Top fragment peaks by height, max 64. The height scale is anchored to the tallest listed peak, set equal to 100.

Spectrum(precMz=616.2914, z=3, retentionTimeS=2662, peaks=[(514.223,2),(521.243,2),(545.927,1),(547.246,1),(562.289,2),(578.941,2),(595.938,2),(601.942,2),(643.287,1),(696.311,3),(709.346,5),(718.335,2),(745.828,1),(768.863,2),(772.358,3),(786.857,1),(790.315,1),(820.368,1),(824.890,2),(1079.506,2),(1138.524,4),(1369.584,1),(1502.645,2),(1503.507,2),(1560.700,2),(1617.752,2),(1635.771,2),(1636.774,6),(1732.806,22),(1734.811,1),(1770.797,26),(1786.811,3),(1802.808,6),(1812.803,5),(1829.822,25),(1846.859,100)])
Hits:
#1 NPTVTTPEFLFTNAEK and a calcium ion in place of two protons (+37.947 Da), position not fixed by the fragments (low, 40%)
Neutral mass: 1845.852 Da
What each peak is: 1846.859 = parent | 1732.806 = y15 | 709.346 = y6 | 1138.524 = b10 | 1617.752 = y14-H2O | 562.289 = y5 | 718.335 = y12++ | 1635.771 = y14 | 1369.584 = b12-NH3 | 545.927 = y14+++

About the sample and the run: Organism: Flavobacterium johnsoniae. The digest was prepared with trypsin. The spectra were recorded on timsTOF Pro.